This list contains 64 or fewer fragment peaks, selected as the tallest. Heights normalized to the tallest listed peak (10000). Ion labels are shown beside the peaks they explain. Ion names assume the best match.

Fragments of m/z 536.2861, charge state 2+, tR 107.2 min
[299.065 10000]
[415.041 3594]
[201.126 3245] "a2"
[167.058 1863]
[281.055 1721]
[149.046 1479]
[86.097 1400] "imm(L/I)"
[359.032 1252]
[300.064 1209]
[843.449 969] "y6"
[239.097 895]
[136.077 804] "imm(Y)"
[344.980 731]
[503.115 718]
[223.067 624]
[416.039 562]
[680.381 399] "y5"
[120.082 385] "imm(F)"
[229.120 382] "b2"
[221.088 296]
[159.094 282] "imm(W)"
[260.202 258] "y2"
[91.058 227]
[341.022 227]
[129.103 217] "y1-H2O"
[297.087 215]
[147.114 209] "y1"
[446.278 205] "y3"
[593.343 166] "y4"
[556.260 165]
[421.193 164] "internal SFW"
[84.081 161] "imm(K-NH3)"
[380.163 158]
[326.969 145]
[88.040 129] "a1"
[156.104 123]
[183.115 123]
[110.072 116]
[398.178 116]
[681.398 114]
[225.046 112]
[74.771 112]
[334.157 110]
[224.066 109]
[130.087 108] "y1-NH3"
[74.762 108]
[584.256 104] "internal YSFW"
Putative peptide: DIYSFWLK
Reliability: probable, 95%
Precursor mass error: +13.0 ppm
Matched intensity: 26%
Cleavages seen: 6 of 7
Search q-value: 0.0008
Source protein: Nucleolar and coiled-body phosphoprotein 1 (NOLC1, Q14978)
Neutral mass: 1070.558 Da
Order taken from the database: D1-I2

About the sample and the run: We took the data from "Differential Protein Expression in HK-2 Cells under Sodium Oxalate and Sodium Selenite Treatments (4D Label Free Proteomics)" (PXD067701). Biological source: Homo sapiens. Recorded for this sample: strain: HK-2; material: cells. Protein cleavage by trypsin. The instrument was Q Exactive, and the fragmentation method was HCD.